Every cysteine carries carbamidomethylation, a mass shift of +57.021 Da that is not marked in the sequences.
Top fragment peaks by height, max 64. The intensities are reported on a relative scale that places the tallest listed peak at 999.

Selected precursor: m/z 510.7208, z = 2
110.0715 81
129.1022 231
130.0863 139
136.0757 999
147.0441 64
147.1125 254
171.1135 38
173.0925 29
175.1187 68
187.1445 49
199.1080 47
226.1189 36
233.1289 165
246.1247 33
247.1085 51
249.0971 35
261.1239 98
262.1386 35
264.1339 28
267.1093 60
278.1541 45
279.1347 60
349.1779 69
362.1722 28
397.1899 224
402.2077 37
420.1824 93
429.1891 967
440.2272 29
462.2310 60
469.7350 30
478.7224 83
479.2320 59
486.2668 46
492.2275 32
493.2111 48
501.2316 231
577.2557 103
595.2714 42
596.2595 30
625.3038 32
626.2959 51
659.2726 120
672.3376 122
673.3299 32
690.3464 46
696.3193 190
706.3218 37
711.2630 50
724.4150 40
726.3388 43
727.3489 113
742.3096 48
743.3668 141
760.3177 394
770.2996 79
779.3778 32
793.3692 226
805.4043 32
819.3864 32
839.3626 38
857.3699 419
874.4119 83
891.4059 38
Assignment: YPTM(ox)YSDK
Certainty: 99%
Molecular formula: C45H65N9O16S; Error: +0.0 ppm; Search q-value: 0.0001; Neutral mass: 1019.427 Da; Stretches of unproven order: M4-Y5
Fragment matches:
ion	m/z
y1+	147.1125
y2+	262.1386
y3+	349.1779
y5+	659.2726
y6+	760.3177
y7+	857.3699
y7++	429.1891
b2+	261.1239
b3+	362.1722
y1-H2O+	129.1022
y1-NH3+	130.0863
y5-CH4SO+	595.2714
y6-CH4SO+	696.3193
y6-H2O+	742.3096
y7-CH4SO+	793.3692
y7-H2O+	839.3626
y7-CH4SO++	397.1899
y7-H2O++	420.1824
a2+	233.1289
precursor-CH4SO++	478.7224
internal PT-CO	171.1135
internal PT	199.1080
internal PTM(ox)YSD	711.2630
imm(Y)	136.0757

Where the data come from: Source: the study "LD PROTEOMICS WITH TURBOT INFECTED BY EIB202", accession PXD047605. Biological source: Scophthalmus maximus. Sample details: material: liver lipid droplets; time: 48 hours post-injection; treatment: PBS injection (control). The proteins underwent trypsin digestion. Measured on Q Exactive HF (HCD).